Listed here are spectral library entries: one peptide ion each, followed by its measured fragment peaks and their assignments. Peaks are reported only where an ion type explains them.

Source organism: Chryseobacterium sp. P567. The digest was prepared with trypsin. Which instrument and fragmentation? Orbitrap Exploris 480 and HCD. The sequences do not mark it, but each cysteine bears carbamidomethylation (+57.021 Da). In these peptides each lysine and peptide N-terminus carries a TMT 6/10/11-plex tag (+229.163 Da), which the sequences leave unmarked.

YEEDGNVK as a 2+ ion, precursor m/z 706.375
230.170; 100 "whole tag" / 365.239; 18 "a1" / 376.276; 52 "y1" / 393.234; 27 "b1" / 475.344; 14 "y2" /
494.281; 6 "a2" / 522.276; 29 "b2" / 589.389; 4 "y3" / 623.322; 6 "a3" / 646.408; 69 "y4" /
651.319; 17 "b3" / 697.369; 18 "precursor-H2O++" / 761.436; 18 "y5" / 766.345; 75 "b4" / 823.362; 7 "b5" /
890.477; 23 "y6" / 909.414; 9 "a6" / 937.410; 36 "b6" / 1001.511; 4 "y7-H2O" / 1008.482; 10 "a7" /
1019.519; 26 "y7" / 1036.477; 27 "b7"
Probability correct: 0.99

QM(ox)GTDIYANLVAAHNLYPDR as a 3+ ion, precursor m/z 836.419
110.071; 46 "imm H" / 136.076; 100 "imm Y" / 175.119; 37 "y1" / 230.170; 23 "whole tag" / 252.109; 9 "int(HN)" /
349.150; 11 "int(YAN)" / 358.229; 9 "b1" / 370.172; 8 "y3-NH3" / 387.199; 28 "y3" / 457.728; 11 "y7++" /
550.262; 17 "y4" / 714.361; 26 "b5-CH4SO" / 777.388; 35 "y6" / 778.358; 66 "b5" / 827.444; 25 "b6-CH4SO" /
891.443; 77 "b6" / 914.446; 29 "y7" / 985.484; 31 "y8" / 990.508; 10 "b7-CH4SO" / 1054.506; 19 "b7" /
1056.520; 71 "y9" / 1061.544; 8 "b8-CH4SO" / 1125.545; 16 "b8" / 1155.589; 39 "y10" / 1175.587; 13 "b9-CH4SO" /
1239.585; 18 "b9" / 1268.674; 8 "y11" / 1382.715; 10 "y12"
Probability correct: 0.99

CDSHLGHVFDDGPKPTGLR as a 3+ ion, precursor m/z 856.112
110.071; 19 "imm H" / 175.119; 15 "y1" / 230.170; 18 "whole tag" / 365.163; 5 "b4++" / 505.230; 17 "b2" /
518.745; 21 "b7++" / 527.832; 100 "y8++" / 543.324; 11 "y5" / 568.279; 10 "b8++" / 585.345; 21 "y9++" /
592.259; 8 "b3" / 701.324; 7 "a4" / 729.318; 19 "b4" / 756.842; 5 "b11++" / 842.399; 16 "b5" /
850.107; 7 "precursor-H2O+++" / 850.442; 14 "precursor-NH3+++" / 862.967; 7 "y14++" / 899.423; 17 "b6" / 1036.480; 7 "b7" /
1054.656; 30 "y8" / 1284.709; 5 "y10" / 1397.638; 7 "b10" / 1431.779; 12 "y11" / 1512.667; 18 "b11" /
1530.845; 6 "y12"
Probability correct: 0.98

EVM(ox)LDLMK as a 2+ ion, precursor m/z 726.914
230.170; 21 "whole tag" / 331.218; 4 "a1" / 359.213; 12 "b1" / 376.275; 14 "y1" / 430.286; 10 "a2" /
458.280; 6 "b2" / 507.315; 3 "y2" / 541.319; 2 "b3-CH4SO" / 620.400; 7 "y3" / 694.914; 100 "precursor-CH4SO++" /
718.407; 2 "b4" / 735.427; 2 "y4" / 769.429; 7 "b5-CH4SO" / 833.429; 2 "b5" / 848.515; 2 "y5" /
882.509; 3 "b6-CH4SO" / 931.547; 6 "y6-CH4SO" / 1013.552; 2 "b7-CH4SO" / 1030.615; 4 "y7-CH4SO"
Probability correct: 0.99

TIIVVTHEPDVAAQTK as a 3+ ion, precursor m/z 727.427
110.071; 100 "imm H" / 213.087; 13 "int(PD)" / 230.170; 14 "whole tag" / 239.114; 11 "int(TH)" / 267.108; 9 "int(HE)" /
312.155; 9 "int(PDV)" / 331.217; 5 "b1" / 368.156; 8 "int(THE)" / 376.275; 17 "y1" / 383.192; 5 "int(PDVA)" /
444.301; 11 "b2" / 477.323; 25 "y2" / 488.312; 14 "b7-H2O++" / 497.318; 20 "b7++" / 557.385; 26 "b3" /
561.839; 45 "b8++" / 605.381; 23 "y3" / 656.453; 45 "b4" / 667.879; 15 "b10++" / 676.418; 34 "y4" /
717.413; 5 "b11++" / 747.455; 32 "y5" / 752.931; 5 "b12++" / 755.521; 41 "b5" / 838.558; 25 "b6-H2O" /
846.522; 14 "y6" / 856.568; 59 "b6" / 961.549; 7 "y7" / 993.627; 5 "b7" / 1058.602; 75 "y8" /
1122.669; 9 "b8" / 1187.645; 7 "y9"
Probability correct: 0.99

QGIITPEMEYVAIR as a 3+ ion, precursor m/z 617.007
136.076; 9 "imm Y" / 175.119; 26 "y1" / 199.108; 27 "int(TP)" / 215.139; 5 "int(IT)" / 227.103; 35 "int(PE)" /
230.170; 8 "whole tag" / 261.090; 7 "int(EM)" / 288.203; 6 "y2" / 342.213; 5 "y3-NH3" / 358.143; 7 "int(PEM)" /
358.229; 10 "b1" / 359.240; 14 "y3" / 415.250; 41 "b2" / 458.309; 16 "y4" / 487.186; 8 "int(PEME)" /
500.339; 28 "a3" / 528.334; 100 "b3" / 554.279; 4 "y9++" / 613.424; 7 "a4" / 621.372; 36 "y5" /
641.418; 62 "b4" / 714.470; 6 "a5" / 724.455; 11 "b5-H2O" / 742.465; 38 "b5" / 750.414; 27 "y6" /
881.454; 39 "y7" / 968.560; 11 "b7" / 992.485; 7 "y8-H2O" / 1010.496; 23 "y8" / 1107.549; 38 "y9"
Probability correct: 0.99